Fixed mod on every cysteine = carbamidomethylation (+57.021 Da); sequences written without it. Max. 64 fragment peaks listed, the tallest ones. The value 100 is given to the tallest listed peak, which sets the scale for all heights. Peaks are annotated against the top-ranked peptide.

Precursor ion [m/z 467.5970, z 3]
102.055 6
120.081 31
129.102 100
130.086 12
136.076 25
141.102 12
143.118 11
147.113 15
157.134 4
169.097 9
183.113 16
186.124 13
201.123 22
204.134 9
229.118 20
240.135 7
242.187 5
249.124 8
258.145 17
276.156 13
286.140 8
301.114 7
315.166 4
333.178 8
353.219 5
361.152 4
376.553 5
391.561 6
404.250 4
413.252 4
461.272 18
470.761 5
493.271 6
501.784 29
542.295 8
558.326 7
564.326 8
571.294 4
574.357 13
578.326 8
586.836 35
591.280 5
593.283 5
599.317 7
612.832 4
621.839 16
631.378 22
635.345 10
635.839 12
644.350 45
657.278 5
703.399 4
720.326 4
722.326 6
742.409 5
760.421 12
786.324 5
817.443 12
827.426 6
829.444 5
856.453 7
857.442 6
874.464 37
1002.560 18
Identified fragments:
644.35	y12++
874.46	y8+
120.08	F immonium
501.78	y9++
1002.56	y9+
817.44	y7+
635.84	y12-NH3++
760.42	y6+
635.35	b12++
493.27	y9-NH3++
857.44	y8-NH3+
Putative IDs: {"LPGMKGGPLRN(deam)FL": "almost certain"}
PTMs: deamidation on N11 | Theoretical neutral mass: 1399.7646 Da | Intensity explained: 27% | Backbone bonds with an ion: 6 of 12 | Measured neutral mass: 1399.769 Da

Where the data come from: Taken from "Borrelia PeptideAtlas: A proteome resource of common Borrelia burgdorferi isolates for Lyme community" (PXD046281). The specimen is from Borreliella burgdorferi.